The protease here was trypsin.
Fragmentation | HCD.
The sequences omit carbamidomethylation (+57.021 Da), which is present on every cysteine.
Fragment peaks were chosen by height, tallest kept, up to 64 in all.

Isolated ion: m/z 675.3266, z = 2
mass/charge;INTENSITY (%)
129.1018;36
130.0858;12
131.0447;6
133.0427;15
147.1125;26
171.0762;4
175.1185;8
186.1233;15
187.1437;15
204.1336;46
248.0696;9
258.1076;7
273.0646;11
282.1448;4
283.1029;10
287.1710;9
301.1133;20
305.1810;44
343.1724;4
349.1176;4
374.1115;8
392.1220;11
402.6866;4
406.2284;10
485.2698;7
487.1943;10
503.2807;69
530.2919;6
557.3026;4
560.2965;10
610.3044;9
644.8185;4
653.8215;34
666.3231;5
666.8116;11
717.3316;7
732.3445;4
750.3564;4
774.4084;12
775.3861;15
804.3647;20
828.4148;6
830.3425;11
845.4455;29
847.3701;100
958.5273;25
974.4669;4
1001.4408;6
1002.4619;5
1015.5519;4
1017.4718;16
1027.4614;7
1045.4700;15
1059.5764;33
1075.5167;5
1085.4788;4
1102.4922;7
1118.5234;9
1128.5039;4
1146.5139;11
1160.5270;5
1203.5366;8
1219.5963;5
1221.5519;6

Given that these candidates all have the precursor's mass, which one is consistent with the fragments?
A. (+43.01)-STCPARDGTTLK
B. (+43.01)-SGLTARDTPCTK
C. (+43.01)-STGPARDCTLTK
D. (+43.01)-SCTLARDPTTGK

D
Matching the b and y ions to the spectrum gives 7 for A, 6 for B, 6 for C and 19 for D.

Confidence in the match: high
Annotation: 847.3701 (b7) | 503.2807 (y5) | 204.1336 (y2) | 305.1810 (y3) | 129.1018 (y1-H2O) | 1059.5764 (y10) | 845.4455 (y8) | 147.1125 (y1) | 958.5273 (y9) | 1017.4718 (a9) | 133.0427 (imm(C(cam))) | 1045.4700 (b9) | 186.1233 (y2-H2O) | 774.4084 (y7) | 130.0858 (y1-NH3) | 1146.5139 (b10) | 666.8116 (prec-NH3++) | 392.1220 (b3) | 273.0646 (b2-H2O) | 830.3425 (b7-NH3) | 406.2284 (y4) | 487.1943 (b4-H2O) | 1118.5234 (a10) | 287.1710 (y3-H2O) | 610.3044 (y11++) | 374.1115 (b3-H2O) | 1203.5366 (b11) | 1027.4614 (b9-H2O) | 485.2698 (y5-H2O) | 828.4148 (y8-NH3) | 530.2919 (y10++) | 131.0447 (b1) | 666.3231 (prec-H2O++) | 1219.5963 (y11) | 343.1724 (int ARD) | 732.3445 (b6) | 1128.5039 (b10-H2O)